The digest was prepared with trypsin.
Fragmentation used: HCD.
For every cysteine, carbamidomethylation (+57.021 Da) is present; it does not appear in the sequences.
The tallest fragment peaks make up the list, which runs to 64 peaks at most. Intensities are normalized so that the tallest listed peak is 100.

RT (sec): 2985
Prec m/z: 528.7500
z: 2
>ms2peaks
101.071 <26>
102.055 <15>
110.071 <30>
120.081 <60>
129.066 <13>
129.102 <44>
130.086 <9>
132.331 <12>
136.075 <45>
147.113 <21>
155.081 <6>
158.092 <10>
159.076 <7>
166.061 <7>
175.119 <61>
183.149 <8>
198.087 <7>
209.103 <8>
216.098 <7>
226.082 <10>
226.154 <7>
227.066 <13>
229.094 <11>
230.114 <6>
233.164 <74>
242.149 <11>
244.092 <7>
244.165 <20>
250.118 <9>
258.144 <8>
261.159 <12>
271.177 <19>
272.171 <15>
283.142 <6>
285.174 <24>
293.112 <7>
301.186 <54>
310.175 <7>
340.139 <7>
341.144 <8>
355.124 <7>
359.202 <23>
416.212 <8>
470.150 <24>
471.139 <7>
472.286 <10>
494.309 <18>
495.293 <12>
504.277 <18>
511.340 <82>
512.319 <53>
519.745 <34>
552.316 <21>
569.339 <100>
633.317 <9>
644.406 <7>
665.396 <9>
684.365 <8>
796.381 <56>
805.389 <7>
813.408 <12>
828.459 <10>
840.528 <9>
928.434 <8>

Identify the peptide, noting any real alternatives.
QDEDPLSPR, 0.99

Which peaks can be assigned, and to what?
{"y5": 569.339, "y1": 175.119, "y7-NH3": 796.381, "precursor-H2O 2+": 519.745, "a1": 101.071, "b4-H2O": 470.150, "y5 2+": 285.174, "y3": 359.202, "y5-NH3": 552.316, "y2": 272.171, "imm. E": 102.055, "b2-NH3": 227.066, "y7": 813.408, "y1-NH3": 158.092, "b2-H2O": 226.082, "y4": 472.286, "y6": 684.365, "y8": 928.434, "b2": 244.092, "b3-H2O": 355.124, "a2": 216.098, "b4-NH3": 471.139}

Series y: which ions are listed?
y1, y2, y3, y4, y5, y6, y7 and y8.

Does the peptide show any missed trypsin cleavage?
No.

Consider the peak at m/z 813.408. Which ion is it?
You are looking at y7 at m/z 813.408, which corresponds to the last 7 residues (EDPLSPR), charge 1+.

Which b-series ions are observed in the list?
b2.